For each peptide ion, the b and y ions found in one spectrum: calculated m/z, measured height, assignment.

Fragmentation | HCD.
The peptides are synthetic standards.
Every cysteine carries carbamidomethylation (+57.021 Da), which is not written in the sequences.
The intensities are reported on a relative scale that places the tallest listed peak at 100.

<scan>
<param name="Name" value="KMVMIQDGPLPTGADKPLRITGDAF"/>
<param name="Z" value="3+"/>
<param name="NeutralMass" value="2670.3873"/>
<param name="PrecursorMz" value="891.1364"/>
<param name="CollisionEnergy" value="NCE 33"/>
<mz>166.086 237.123 260.143 352.150 359.211 366.201 423.714 452.225 490.252 495.274 500.751 510.219 559.322 603.336 616.835 623.304 652.354 680.865 731.394 779.405 779.915 836.457 846.421 884.983 892.489 903.443 913.494 971.007 989.541 1000.495 1035.037 1091.579 1113.579 1117.636 1157.099 1206.633 1232.663 1303.700 1360.722 1461.770 1558.822</mz>
<RelativeIntensity>27 10 15 1 33 2 4 5 32 1 3 3 12 35 1 3 2 9 18 10 67 4 16 4 5 48 29 9 100 4 5 9 25 48 4 4 14 5 13 7 8</RelativeIntensity>
<ann>"y1" "y2" "b2" "y3" "b3" "b6++" "b7++" "b8++" "b4" "y9++" "b9++" "y5" "y10++" "b5" "y11++" "y6" "y12++" "y13++" "b6" "y7" "y15++" "y16++" "b7" "y17++" "y8" "b8" "y18++" "y19++" "y9" "b9" "y20++" "y21++" "b10" "y10" "y22++" "y23++" "y11" "y12" "y13" "y14" "y15"</ann>
</scan>

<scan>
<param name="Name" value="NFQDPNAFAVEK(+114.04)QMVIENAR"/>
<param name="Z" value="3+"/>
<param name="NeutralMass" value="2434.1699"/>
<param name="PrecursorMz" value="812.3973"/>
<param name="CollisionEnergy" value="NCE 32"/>
<mz>175.119 246.156 262.119 360.199 390.177 489.242 505.204 601.819 602.326 701.394 751.393 787.337 832.435 860.446 960.493 965.994 1023.507 1202.631 1331.674 1430.742 1501.779 1648.848</mz>
<RelativeIntensity>15 10 39 33 25 49 19 8 100 85 11 7 94 10 78 70 12 46 73 43 41 17</RelativeIntensity>
<ann>"y1" "y2" "b2" "y3" "b3" "y4" "b4" "y9++" "y5" "y6" "y12++" "b7" "y7" "y14++" "y8" "y16++" "y17++" "y9" "y10" "y11" "y12" "y13"</ann>
</scan>

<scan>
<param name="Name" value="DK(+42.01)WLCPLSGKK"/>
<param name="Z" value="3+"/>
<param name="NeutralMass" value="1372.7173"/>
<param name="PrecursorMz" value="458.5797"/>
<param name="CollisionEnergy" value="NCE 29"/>
<mz>147.113 210.134 275.208 286.140 315.203 332.229 373.171 395.218 419.261 451.760 472.219 532.345 544.800 585.303 629.398 745.334 789.429 902.513</mz>
<RelativeIntensity>9 2 3 55 24 8 4 15 59 5 63 18 14 32 100 11 31 9</RelativeIntensity>
<ann>"y1" "y4++" "y2" "b2" "y6++" "y3" "b5++" "y7++" "y4" "y8++" "b3" "y5" "y9++" "b4" "y6" "b5" "y7" "y8"</ann>
</scan>

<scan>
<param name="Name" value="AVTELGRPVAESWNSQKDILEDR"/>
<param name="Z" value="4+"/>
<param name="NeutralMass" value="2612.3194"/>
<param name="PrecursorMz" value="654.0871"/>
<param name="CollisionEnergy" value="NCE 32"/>
<mz>171.113 175.119 272.160 290.146 401.203 419.188 444.743 532.273 552.288 609.310 645.357 700.687 702.349 727.410 732.387 738.382 745.865 760.384 775.401 781.396 815.079 824.462 845.905 848.101 888.479 943.966 1016.537 1041.534 1103.569 1217.612</mz>
<RelativeIntensity>36 16 7 17 3 6 6 13 9 7 14 29 4 1 3 51 9 26 4 29 100 3 4 1 13 6 4 3 7 4</RelativeIntensity>
<ann>"b2" "y1" "b3" "y2" "b4" "y3" "y7++" "y4" "y9++" "y10++" "y5" "y18+++" "y11++" "b7" "b20+++" "y19+++" "y12++" "y6" "b21+++" "y20+++" "y21+++" "b8" "y14++" "y22+++" "y7" "y16++" "y8" "b19++" "y9" "y10"</ann>
</scan>

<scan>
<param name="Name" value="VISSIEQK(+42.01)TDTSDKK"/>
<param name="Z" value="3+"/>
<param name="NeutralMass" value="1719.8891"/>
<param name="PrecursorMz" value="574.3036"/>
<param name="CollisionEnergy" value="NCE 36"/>
<mz>147.113 213.160 275.208 300.192 390.235 397.698 477.267 482.751 546.780 578.314 611.302 667.844 693.341 711.360 754.876 794.389 811.418 964.495 1092.553 1221.596 1334.680</mz>
<RelativeIntensity>26 61 66 3 13 2 21 8 15 75 18 22 47 17 51 100 6 90 44 72 7</RelativeIntensity>
<ann>"y1" "b2" "y2" "b3" "y3" "y7++" "y4" "y8++" "y9++" "y5" "y10++" "y11++" "y6" "y12++" "y13++" "y7" "y14++" "y8" "y9" "y10" "y11"</ann>
</scan>

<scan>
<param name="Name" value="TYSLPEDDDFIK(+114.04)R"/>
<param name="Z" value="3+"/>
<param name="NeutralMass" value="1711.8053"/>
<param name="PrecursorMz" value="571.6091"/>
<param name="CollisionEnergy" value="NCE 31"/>
<mz>175.119 265.118 265.674 339.208 352.150 417.257 530.341 624.796 677.409 681.338 724.854 792.436 907.463 1022.490 1151.533 1248.585</mz>
<RelativeIntensity>20 11 1 2 6 12 12 100 31 4 2 8 5 13 9 9</RelativeIntensity>
<ann>"y1" "b2" "y3++" "y4++" "b3" "y2" "y3" "y9++" "y4" "y10++" "y11++" "y5" "y6" "y7" "y8" "y9"</ann>
</scan>

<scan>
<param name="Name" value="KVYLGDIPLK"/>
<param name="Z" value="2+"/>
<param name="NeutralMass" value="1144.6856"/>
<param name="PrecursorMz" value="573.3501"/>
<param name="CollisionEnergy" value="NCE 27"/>
<mz>147.113 228.171 260.197 357.250 391.234 395.229 443.755 470.334 504.318 561.340 585.361 642.382 676.366 755.466 789.451 886.503 918.529 999.587 1017.598</mz>
<RelativeIntensity>29 19 7 67 8 2 5 37 10 3 3 33 31 24 45 6 100 24 42</RelativeIntensity>
<ann>"y1" "b2" "y2" "y3" "b3" "b7++" "b8++" "y4" "b4" "b5" "y5" "y6" "b6" "y7" "b7" "b8" "y8" "b9" "y9"</ann>
</scan>

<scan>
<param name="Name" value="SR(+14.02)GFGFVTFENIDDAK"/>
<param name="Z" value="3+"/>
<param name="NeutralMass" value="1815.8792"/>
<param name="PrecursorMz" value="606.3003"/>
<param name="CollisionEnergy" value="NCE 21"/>
<mz>147.113 218.150 333.177 333.672 338.169 383.206 402.690 433.730 448.204 462.246 476.225 507.264 519.267 526.748 561.288 571.785 576.283 628.807 666.336 675.331 685.349 742.862 765.404 800.376 804.373 835.894 866.452 951.442 1013.520 1052.490 1142.563 1151.558 1256.606</mz>
<RelativeIntensity>4 11 9 16 1 34 6 65 29 1 45 12 4 69 17 28 10 15 77 74 12 3 100 3 91 1 46 72 9 69 2 1 1</RelativeIntensity>
<ann>"y1" "y2" "y3" "b6++" "y6++" "b7++" "y7++" "b8++" "y4" "b4" "y8++" "b9++" "b5" "y9++" "y5" "b10++" "y10++" "b11++" "b6" "y6" "b12++" "b13++" "b7" "b14++" "y7" "b15++" "b8" "y8" "b9" "y9" "b10" "y10" "b11"</ann>
</scan>

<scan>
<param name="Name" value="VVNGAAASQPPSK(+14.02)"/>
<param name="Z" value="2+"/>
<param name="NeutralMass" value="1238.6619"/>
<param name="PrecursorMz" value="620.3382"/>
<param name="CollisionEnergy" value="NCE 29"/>
<mz>199.144 313.187 370.208 441.246 442.266 512.283 521.270 570.325 657.357 728.394 799.431 870.468 927.489 1041.532</mz>
<RelativeIntensity>39 9 4 9 72 12 5 12 44 74 100 22 35 67</RelativeIntensity>
<ann>"b2" "b3" "b4" "b5" "y4" "b6" "y11++" "y5" "y6" "y7" "y8" "y9" "y10" "y11"</ann>
</scan>

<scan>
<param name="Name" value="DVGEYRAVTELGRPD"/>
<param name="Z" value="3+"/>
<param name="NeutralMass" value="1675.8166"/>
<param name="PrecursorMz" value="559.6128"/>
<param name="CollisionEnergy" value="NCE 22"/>
<mz>134.045 215.103 231.098 272.124 394.201 396.188 401.167 444.220 445.722 496.246 557.304 560.767 617.309 638.836 686.347 703.357 723.870 731.868 787.394 791.368 890.437 1120.527</mz>
<RelativeIntensity>1 15 3 1 3 1 1 11 3 2 7 3 1 10 3 4 2 100 6 2 3 2</RelativeIntensity>
<ann>"y1" "b2" "y2" "b3" "y7++" "b7++" "b4" "y4" "b8++" "b9++" "y5" "b10++" "b11++" "y11++" "y6" "y12++" "b13++" "y13++" "y7" "b7" "b8" "b10"</ann>
</scan>